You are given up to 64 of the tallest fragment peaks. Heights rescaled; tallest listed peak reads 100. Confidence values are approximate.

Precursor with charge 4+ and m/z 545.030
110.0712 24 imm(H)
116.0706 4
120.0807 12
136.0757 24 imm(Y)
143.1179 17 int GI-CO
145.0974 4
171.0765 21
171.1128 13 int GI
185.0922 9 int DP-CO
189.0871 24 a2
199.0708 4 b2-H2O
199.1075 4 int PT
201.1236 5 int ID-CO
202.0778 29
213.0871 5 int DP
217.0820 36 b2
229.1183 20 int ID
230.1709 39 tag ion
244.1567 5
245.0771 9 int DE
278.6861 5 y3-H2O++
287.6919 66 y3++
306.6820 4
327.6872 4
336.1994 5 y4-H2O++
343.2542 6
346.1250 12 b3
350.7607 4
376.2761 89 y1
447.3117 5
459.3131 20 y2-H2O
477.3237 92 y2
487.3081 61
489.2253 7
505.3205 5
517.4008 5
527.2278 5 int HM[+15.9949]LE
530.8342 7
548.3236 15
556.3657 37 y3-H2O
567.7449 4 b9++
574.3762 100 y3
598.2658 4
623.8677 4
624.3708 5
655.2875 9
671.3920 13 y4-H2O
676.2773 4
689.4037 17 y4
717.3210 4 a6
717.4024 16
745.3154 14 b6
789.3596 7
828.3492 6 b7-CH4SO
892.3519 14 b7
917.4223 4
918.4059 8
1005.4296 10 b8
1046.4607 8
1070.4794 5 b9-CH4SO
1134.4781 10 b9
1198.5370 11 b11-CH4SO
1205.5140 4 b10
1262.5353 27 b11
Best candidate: TDEYVHM[+15.9949]LEAGIIDPTK[+229.1629]
ID confidence: almost certain, 99%
Mods: oxidation on M7 and a TMT 6/10/11-plex tag on K17 | Elemental formula: C93[13C]4H154N21[15N]O32S | Calculated monoisotopic mass: 2176.0925 Da | Share of listed intensity explained: 75% | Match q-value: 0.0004 | Protein: Chaperonin GroEL (groL, A0A411DKB4) | Position in protein: 482-498 | Precursor neutral mass: 2176.091 Da | Order not shown by the fragments: T1-D2, Y4-H6

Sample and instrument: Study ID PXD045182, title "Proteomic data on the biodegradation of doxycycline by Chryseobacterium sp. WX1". Sampled organism(s): Chryseobacterium sp. P567. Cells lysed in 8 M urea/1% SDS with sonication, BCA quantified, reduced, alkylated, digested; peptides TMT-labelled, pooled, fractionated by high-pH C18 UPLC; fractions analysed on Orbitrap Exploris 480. Recorded for this sample: strain: WX1; material: cells; time: 24 h; medium: doxycycline degradation medium. Proteolytic enzyme: trypsin. Instrument used: Orbitrap Exploris 480. Fragmentation used: HCD.